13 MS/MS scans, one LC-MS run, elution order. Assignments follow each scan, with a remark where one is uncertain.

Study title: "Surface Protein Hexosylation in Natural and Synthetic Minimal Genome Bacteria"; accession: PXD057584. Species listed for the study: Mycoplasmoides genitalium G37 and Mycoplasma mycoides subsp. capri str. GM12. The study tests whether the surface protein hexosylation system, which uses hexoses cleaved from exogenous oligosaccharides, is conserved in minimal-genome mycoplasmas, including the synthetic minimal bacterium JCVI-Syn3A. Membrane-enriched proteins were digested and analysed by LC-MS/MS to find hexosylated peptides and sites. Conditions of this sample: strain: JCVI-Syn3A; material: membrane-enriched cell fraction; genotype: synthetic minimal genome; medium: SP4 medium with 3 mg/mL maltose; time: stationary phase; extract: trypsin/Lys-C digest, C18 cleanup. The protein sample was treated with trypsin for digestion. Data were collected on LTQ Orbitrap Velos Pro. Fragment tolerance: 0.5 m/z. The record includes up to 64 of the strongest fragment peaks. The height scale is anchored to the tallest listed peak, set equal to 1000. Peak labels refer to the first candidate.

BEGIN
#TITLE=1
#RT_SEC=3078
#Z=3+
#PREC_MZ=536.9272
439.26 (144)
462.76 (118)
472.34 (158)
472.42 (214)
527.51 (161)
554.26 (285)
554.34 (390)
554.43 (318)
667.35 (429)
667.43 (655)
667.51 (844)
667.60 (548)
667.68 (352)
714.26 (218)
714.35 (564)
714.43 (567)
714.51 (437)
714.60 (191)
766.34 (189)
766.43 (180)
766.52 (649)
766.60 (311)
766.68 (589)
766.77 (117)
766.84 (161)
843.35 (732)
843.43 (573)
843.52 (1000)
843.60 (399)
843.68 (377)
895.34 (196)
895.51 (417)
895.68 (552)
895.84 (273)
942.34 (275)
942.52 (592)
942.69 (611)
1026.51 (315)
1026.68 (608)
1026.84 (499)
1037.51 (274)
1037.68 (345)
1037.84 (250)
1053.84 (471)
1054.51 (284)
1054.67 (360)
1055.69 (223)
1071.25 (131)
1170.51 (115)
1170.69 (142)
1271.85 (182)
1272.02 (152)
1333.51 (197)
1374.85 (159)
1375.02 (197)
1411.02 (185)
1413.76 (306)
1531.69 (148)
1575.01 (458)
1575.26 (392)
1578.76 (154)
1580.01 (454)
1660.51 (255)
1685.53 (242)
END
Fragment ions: 439.26 (y3), 714.43 (y5), 843.52 (y6), 942.69 (y7), 667.51 (b7), 766.52 (b8), 895.68 (b9), 1170.69 (b11), 1271.85 (b12), 554.26 (y4 or b6), 1037.51 (y8-H2O or b10-H2O)
Sequence: KGN(+0.98)GPVLVEC(+57.02)DTYR (confidence 0.80) or anything else (confidence 0.20)

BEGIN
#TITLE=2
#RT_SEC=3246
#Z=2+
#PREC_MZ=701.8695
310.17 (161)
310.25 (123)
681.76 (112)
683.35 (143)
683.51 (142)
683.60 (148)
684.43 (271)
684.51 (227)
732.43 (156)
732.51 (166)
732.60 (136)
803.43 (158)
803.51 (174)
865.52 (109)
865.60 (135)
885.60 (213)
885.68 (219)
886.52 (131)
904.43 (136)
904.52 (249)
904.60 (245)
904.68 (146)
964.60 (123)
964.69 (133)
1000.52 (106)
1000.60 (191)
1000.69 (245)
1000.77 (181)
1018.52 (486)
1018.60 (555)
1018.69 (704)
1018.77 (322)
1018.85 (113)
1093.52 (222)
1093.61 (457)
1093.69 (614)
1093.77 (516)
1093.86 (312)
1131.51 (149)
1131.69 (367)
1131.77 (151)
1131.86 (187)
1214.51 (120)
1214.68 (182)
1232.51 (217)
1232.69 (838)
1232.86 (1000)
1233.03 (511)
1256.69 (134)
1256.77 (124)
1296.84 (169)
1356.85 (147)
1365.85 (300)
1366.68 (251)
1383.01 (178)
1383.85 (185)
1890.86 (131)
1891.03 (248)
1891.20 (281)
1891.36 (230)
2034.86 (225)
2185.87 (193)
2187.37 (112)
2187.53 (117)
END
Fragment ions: 310.17 (y2), 732.51 (y5), 803.51 (y6), 904.52 (y7), 1018.69 (y8), 1131.69 (y9), 1232.86 (y10), 865.60 (b8), 964.69 (b9), 1093.69 (b10), 1256.69 (b11), 1000.69 (y8-H2O), 1214.68 (y10-H2O)
Sequence: GITINTAH(+57.02)VEYK (confidence 0.90)
Molecular formula: C62H99N17O20
Calculated monoisotopic mass: 1401.7252 Da
Bonds covered: 10 of 11
Protein match: Elongation factor Tu (tuf, Q6MU81)
Location: 60-71

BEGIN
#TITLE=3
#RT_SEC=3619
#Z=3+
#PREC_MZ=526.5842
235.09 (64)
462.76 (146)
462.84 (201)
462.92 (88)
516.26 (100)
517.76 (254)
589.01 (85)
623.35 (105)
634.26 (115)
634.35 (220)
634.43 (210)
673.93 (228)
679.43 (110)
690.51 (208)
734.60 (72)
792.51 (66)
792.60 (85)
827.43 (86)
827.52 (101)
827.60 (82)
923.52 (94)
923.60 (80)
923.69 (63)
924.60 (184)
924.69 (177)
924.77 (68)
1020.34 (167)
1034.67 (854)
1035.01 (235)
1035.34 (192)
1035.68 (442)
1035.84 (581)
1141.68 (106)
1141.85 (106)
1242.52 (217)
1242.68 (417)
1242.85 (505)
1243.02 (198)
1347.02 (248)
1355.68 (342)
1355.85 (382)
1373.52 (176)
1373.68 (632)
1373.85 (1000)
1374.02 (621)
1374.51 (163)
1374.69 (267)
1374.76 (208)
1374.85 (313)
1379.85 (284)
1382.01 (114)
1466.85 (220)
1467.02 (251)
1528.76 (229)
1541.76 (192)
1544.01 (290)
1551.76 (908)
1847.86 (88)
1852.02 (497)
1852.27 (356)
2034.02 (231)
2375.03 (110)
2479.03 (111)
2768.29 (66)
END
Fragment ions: no ion series assigned
Sequence: unknown

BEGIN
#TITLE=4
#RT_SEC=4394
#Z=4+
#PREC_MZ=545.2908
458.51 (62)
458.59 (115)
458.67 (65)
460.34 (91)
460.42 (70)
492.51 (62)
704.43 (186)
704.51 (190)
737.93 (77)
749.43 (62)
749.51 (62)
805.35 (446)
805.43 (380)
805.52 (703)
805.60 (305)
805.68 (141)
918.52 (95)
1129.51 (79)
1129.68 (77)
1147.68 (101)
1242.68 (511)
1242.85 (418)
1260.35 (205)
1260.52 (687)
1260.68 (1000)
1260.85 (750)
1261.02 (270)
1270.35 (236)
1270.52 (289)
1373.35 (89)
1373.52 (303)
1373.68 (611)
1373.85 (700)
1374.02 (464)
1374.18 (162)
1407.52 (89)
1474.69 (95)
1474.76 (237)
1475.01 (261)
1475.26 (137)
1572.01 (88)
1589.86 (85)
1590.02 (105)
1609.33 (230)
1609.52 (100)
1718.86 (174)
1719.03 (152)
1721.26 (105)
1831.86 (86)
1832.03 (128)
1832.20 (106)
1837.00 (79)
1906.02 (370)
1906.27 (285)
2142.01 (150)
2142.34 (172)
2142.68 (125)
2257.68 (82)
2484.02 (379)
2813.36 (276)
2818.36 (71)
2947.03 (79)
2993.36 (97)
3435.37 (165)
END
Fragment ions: 460.34 (y4), 704.51 (y6), 805.52 (y7), 918.52 (y8), 749.51 (b7), 1147.68 (b11), 1260.68 (b12), 1373.85 (b13), 458.59 (b13 3+), 1475.01 (b14), 737.93 (b14 2+), 492.51 (b14 3+), 1590.02 (b15), 1718.86 (b16), 1832.03 (b17), 1906.02 (y18-NH3), 1129.51 (b11-H2O), 1242.68 (b12-H2O)
Sequence: (+57.02)-VVHGGEISHSSIITDEILSK (confidence 0.20) or VVH(+57.02)GGEISHSSIITDEILSK (confidence 0.05) or anything else (confidence 0.75)

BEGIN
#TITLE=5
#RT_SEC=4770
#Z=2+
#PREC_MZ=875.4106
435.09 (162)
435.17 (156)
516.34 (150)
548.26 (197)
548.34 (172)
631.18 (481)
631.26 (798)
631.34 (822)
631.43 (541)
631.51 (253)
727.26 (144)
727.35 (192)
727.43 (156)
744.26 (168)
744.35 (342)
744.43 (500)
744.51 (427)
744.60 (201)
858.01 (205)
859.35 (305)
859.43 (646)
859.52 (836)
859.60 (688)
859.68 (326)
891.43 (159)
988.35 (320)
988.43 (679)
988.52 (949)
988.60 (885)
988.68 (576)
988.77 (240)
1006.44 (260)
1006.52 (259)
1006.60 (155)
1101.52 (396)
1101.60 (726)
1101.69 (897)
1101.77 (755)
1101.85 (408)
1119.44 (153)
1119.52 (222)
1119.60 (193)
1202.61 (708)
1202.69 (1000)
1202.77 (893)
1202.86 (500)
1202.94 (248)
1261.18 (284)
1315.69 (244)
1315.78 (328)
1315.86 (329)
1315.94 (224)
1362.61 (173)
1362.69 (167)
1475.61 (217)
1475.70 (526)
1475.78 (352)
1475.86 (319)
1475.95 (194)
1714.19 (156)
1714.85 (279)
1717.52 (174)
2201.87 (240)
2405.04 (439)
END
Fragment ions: 516.34 (y4), 631.34 (y5), 744.43 (y6), 859.52 (y7), 988.52 (y8), 1101.69 (y9), 1202.69 (y10), 1315.86 (y11), 1475.78 (y12), 435.09 (b3), 548.26 (b4), 891.43 (b7), 1006.44 (b8), 1119.52 (b9), 1362.61 (b11), 727.35 (y6-NH3)
Sequence: (+57.02)-C(+57.02)GC(+57.02)LTLEDLDQIQK (confidence 0.70) or anything else (confidence 0.30)

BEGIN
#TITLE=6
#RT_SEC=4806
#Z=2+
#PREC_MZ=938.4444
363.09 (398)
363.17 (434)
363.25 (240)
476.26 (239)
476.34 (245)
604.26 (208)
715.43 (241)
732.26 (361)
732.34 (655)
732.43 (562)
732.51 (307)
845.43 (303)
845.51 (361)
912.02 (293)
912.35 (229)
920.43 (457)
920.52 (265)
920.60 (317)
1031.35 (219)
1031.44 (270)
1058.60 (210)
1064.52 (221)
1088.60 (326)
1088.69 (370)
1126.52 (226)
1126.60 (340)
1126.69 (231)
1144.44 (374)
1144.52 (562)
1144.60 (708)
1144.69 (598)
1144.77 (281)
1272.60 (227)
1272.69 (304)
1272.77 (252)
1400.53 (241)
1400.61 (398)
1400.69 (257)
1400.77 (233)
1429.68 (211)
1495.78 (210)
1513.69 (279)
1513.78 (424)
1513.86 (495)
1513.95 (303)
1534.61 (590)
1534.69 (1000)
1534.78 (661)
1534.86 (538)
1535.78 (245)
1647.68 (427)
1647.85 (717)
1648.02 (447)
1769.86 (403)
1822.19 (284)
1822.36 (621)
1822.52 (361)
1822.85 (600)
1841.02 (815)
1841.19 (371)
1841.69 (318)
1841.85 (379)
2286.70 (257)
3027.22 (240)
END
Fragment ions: 363.17 (y3), 476.34 (y4), 604.26 (y5), 732.34 (y6), 845.51 (y7), 1088.69 (y9), 1534.69 (y13), 1647.85 (y14), 1031.44 (b9), 1144.60 (b10), 1272.69 (b11), 1400.61 (b12), 1513.86 (b13), 1429.68 (y12-H2O), 1126.60 (b10-H2O), 1495.78 (b13-H2O), 715.43 (y6-NH3 or y12-H2O 2+)
Sequence: DLISDN(+0.98)EDQIQQITDK (confidence 0.85) or anything else (confidence 0.15)
Molecular formula: C77H126N20O34
Calculated monoisotopic mass: 1874.8745 Da
Bonds covered: 8 of 15
Protein match: Ribosome-recycling factor (frr, P61306)
Location: 148-163

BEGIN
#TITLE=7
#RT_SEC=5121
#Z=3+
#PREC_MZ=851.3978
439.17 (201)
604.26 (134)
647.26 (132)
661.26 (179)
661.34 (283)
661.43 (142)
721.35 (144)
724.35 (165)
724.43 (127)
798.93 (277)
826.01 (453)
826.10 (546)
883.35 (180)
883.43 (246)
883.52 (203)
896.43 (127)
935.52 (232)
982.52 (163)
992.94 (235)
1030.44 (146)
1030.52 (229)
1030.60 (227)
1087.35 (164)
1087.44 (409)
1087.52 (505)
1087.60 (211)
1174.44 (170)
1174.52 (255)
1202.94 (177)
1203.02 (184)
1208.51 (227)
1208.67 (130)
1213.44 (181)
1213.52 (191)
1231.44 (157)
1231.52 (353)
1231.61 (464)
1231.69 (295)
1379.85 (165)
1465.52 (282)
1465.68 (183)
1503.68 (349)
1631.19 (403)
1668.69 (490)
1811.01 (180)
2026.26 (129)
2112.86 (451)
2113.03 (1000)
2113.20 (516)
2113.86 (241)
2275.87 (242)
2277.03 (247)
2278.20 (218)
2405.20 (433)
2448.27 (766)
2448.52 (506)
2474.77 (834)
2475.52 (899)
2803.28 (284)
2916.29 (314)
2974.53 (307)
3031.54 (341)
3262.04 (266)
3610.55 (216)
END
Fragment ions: 439.17 (y3), 883.43 (y7), 1030.52 (y8), 1087.52 (y9), 1174.52 (y10), 1231.61 (y11), 1208.51 (b12), 661.34 (b13 2+), 1465.52 (b15), 992.94 (b20 2+), 1213.52 (y11-H2O), 724.35 (b15-H2O 2+)
Sequence: N(+0.98)NHEVLVESGAGLGSGFSDLEYEK (confidence 0.30) or NN(+0.98)HEVLVESGAGLGSGFSDLEYEK (confidence 0.30) or anything else (confidence 0.40)

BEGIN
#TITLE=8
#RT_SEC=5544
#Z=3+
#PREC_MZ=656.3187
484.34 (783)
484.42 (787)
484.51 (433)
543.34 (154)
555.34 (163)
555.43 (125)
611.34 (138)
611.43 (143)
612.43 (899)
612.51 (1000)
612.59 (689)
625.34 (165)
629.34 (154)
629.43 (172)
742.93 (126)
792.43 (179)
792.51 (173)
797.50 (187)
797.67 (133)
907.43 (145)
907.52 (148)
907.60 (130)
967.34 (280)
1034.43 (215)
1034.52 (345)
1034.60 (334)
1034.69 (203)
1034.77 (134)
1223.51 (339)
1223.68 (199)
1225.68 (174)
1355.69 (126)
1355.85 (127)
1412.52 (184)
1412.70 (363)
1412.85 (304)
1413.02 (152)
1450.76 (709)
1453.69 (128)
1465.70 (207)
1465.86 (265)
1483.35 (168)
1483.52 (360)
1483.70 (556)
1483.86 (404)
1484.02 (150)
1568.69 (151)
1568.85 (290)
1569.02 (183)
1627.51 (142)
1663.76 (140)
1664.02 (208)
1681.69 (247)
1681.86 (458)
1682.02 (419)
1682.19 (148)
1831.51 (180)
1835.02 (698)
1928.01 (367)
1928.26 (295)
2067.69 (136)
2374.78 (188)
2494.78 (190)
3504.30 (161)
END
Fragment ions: 484.42 (y4), 555.34 (y5), 612.51 (y6), 1568.85 (y14), 1681.86 (y15), 629.43 (b5), 792.43 (b6), 907.52 (b7), 1355.85 (b11), 1412.70 (b12), 1483.70 (b13), 1450.76 (y13-NH3), 611.43 (b5-H2O), 1465.86 (b13-H2O)
Sequence: (+57.02)-DLLTEYDFDGEGAPVIR (confidence 0.70) or anything else (confidence 0.30)

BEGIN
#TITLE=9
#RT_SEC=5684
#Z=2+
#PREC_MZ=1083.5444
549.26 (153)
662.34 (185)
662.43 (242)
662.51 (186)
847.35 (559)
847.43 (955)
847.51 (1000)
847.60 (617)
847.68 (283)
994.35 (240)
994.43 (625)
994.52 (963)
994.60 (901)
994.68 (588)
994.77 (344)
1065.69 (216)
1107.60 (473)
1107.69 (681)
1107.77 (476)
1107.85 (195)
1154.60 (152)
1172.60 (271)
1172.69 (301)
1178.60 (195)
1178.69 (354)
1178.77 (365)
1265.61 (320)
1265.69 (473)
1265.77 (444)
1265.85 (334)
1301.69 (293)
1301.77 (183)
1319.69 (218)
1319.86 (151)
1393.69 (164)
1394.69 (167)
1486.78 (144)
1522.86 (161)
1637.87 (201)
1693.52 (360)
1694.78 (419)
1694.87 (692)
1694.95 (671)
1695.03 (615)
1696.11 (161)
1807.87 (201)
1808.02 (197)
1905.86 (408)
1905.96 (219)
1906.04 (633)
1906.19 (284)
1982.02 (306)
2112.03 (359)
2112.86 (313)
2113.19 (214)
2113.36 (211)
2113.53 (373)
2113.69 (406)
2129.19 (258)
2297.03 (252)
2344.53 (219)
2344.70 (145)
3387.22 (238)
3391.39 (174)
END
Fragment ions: 549.26 (y4), 662.43 (y5), 847.51 (y7), 994.52 (y8), 1107.69 (y9), 1178.77 (y10), 1265.69 (y11), 1393.69 (y12), 1522.86 (y13), 1637.87 (y14), 1694.87 (y15), 1807.87 (y16), 1982.02 (y18), 1172.69 (b12), 1319.69 (b13), 1154.60 (b12-H2O), 1301.69 (b13-H2O), 1486.78 (b15-H2O), 1394.69 (y12 M+1)
Sequence: IASSIGDQ(+0.98)QSALFGQLC(+57.02)LEK (confidence 0.55) or IASSIGDQQ(+0.98)SALFGQLC(+57.02)LEK (confidence 0.45)
Protein match: Glycerol kinase (glpK, Q6MTY7)
Location: 243-262

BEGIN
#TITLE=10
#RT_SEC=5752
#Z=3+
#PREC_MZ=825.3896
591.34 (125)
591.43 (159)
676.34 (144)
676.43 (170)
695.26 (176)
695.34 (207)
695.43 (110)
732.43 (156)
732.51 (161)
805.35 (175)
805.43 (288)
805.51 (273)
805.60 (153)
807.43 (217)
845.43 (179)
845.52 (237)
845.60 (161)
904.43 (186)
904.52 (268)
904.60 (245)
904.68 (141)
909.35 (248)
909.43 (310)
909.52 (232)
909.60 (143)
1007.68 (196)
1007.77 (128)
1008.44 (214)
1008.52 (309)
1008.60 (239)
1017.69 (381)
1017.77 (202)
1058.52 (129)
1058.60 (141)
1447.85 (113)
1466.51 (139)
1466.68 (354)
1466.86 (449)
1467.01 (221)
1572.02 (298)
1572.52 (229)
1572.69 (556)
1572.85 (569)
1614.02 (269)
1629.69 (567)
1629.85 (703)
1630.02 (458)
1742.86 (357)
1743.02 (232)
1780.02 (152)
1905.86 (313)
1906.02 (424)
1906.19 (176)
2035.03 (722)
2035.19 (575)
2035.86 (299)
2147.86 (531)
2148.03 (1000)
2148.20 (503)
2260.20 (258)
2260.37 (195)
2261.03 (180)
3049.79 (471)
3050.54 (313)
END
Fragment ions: 695.34 (y6), 909.43 (y8), 1008.52 (y9), 1572.85 (y14), 1629.85 (y15), 1742.86 (y16), 1906.02 (y17), 2035.03 (y18), 1017.69 (y18 2+), 2148.03 (y19), 732.51 (b7), 845.52 (b8), 1466.86 (b14), 1780.02 (b17)
Sequence: AAAIIEYLGGEENIVDVDSC(+57.02)ASR, carrying a sodium ion in place of a proton (+21.982 Da) at an undetermined site (confidence 0.40) or anything else (confidence 0.60)

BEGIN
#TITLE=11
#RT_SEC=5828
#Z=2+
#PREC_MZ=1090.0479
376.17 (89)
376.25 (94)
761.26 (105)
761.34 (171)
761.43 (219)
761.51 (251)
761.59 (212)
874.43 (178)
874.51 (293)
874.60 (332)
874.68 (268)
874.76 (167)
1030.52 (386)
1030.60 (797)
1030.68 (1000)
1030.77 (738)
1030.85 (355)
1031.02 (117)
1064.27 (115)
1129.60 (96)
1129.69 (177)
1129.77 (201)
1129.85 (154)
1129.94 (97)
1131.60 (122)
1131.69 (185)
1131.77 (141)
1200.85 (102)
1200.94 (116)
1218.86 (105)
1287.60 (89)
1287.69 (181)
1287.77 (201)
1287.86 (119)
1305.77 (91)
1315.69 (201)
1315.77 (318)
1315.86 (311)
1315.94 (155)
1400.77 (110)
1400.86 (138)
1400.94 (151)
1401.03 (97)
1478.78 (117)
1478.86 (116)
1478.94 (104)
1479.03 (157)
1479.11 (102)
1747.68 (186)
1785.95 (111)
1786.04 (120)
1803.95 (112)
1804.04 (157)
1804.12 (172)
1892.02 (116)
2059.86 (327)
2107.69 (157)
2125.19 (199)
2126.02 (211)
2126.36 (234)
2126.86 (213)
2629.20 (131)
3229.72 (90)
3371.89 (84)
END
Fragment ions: 376.25 (y3), 761.51 (y7), 874.60 (y8), 1030.68 (y10), 1129.77 (y11), 1200.94 (y12), 1315.77 (y13), 1479.03 (y14), 1892.02 (y18), 1305.77 (b13), 1804.12 (b18), 1131.69 (b11-H2O), 1287.77 (b13-H2O), 1400.94 (b14-H2O), 1786.04 (b18-H2O)
Sequence: TVSLNDAYDAVGVISQAVNN(+0.98)K (confidence 0.50) or TVSLNDAYDAVGVISQAVN(+0.98)NK (confidence 0.35) or anything else (confidence 0.15)
Protein match: Cell division protein FtsZ (ftsZ, A0AAE2EJT1)
Location: 265-285

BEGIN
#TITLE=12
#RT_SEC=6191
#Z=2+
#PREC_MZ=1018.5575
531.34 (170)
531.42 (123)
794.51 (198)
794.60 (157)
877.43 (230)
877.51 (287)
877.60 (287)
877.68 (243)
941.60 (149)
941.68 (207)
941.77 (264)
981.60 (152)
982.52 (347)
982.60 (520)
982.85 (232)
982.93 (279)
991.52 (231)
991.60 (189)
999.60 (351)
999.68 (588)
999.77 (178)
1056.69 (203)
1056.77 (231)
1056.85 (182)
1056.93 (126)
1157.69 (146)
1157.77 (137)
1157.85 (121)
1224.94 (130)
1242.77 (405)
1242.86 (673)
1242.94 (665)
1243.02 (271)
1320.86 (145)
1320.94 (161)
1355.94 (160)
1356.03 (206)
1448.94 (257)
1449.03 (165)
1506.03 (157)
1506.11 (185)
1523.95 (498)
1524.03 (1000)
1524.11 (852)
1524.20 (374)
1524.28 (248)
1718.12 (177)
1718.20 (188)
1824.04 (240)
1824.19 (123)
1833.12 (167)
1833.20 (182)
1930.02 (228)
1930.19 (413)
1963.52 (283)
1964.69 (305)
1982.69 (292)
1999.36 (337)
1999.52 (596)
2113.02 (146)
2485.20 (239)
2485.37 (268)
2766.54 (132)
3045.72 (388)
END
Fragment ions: 531.34 (y5), 941.77 (y9), 1056.77 (y10), 1242.86 (y11), 1356.03 (y12), 1524.03 (y14), 1824.04 (y17), 794.51 (b8), 1506.03 (b14), 1718.20 (b16), 1833.20 (b17), 1224.94 (y11-H2O)
Sequence: IVN(+0.98)GQPALWDSPLILVDGK (confidence 0.70) or IVNGQ(+0.98)PALWDSPLILVDGK (confidence 0.15) or anything else (confidence 0.15)
Protein match: Thymidine kinase (tdk, Q8VVL0)
Location: 173-191

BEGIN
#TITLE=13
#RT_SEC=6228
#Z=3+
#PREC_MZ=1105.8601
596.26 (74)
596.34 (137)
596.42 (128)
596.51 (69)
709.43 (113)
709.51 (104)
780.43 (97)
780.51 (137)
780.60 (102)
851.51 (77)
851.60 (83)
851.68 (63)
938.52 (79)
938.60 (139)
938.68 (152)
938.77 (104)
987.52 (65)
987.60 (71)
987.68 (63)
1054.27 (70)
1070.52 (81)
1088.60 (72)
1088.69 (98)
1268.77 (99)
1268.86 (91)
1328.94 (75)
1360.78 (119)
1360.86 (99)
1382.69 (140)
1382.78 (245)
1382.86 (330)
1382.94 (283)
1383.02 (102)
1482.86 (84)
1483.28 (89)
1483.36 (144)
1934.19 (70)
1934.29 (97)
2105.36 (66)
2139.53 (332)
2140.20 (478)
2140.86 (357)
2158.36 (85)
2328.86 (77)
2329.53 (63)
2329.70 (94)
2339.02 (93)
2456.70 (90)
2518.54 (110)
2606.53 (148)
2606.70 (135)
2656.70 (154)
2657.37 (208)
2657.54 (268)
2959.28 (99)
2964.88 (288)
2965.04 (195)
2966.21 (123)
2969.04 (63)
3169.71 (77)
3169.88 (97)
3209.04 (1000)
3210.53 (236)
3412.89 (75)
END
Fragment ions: 596.34 (y5), 709.43 (y6), 780.51 (y7), 851.60 (y8), 938.68 (y9), 1382.86 (y15), 2657.37 (y27), 987.60 (b9), 1088.69 (b10), 1934.29 (b18), 2105.36 (b21), 1360.86 (b28 2+), 1483.36 (b30 2+), 3169.71 (b32), 3210.53 (y32-H2O), 1070.52 (b10-H2O), 1268.77 (y13 or b26 2+)
Sequence: SVC(+57.02)QAIAEQTQN(+0.98)GAFTLIGGGDSASAAINMGFK (confidence 0.75) or SVC(+57.02)QAIAEQTQ(+0.98)NGAFTLIGGGDSASAAINMGFK (confidence 0.10)
Protein match: Phosphoglycerate kinase (pgk, P62415)
Location: 341-373